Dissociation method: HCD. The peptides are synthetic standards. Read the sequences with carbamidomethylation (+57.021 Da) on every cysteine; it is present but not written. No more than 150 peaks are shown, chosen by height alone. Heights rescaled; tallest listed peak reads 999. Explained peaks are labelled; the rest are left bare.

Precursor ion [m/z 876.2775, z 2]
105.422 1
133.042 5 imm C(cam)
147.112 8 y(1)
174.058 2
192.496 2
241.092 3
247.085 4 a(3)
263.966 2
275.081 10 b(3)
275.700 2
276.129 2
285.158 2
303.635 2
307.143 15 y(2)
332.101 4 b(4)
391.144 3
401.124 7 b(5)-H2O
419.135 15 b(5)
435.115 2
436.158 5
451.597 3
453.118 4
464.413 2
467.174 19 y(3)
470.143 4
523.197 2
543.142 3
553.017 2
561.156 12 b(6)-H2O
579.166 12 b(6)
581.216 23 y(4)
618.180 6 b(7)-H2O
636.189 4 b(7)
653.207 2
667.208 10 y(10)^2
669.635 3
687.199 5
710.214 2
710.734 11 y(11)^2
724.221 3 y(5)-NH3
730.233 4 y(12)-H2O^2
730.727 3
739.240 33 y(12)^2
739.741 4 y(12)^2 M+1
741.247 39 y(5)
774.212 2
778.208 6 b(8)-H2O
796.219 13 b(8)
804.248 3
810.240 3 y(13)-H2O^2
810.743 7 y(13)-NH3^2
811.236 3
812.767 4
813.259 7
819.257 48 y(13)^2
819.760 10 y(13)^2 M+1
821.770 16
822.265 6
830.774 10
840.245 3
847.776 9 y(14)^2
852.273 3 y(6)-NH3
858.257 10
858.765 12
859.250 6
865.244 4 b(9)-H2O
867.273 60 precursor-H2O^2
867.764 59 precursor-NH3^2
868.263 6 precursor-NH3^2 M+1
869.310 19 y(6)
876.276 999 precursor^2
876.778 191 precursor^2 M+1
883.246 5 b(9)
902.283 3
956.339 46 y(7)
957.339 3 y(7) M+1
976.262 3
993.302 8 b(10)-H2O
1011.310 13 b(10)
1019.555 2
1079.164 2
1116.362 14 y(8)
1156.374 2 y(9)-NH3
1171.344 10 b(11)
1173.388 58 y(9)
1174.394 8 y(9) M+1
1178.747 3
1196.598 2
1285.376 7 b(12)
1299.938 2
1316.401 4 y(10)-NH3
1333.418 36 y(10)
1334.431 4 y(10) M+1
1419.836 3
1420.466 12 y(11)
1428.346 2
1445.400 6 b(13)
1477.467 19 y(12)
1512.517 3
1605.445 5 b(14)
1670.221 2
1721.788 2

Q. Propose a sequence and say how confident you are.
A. GGCGSCGCSQCNCCK, 99%

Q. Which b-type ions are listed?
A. b3, b4, b5, b6, b7, b8, b9, b10, b11, b12, b13 and b14.

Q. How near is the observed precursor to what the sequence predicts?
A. Taking 876.2777 as the calculated m/z, the error equals -0.2 ppm.

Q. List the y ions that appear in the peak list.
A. y1, y2, y3, y4, y5, y6, y7, y8, y9, y10, y11, y12, y13 and y14.

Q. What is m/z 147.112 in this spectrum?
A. What appears at m/z 147.112 is y(1), namely the last residue (K), charge 1+.